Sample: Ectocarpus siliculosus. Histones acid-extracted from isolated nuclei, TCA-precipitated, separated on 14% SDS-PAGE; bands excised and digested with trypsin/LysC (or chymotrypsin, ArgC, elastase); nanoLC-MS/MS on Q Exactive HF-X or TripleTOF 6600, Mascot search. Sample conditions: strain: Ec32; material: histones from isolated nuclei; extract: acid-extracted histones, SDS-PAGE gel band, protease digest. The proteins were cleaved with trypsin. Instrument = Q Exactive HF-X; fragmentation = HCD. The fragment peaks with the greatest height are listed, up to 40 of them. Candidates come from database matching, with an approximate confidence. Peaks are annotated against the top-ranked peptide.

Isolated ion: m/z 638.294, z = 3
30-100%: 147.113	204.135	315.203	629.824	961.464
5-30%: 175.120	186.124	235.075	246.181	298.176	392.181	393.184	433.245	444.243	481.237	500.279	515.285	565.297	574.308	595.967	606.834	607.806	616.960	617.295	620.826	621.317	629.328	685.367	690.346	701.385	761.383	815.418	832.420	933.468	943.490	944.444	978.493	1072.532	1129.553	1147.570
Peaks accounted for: y1 +K 147.113; p-CH4SO³⁺ 616.960; p-CH4SO³⁺ iso1 617.295
Proposed peptide: VREM[Oxidation]QDDHHLDGM[Oxidation]GIK
Reliability: 0.60
Precursor neutral mass: 1911.860 Da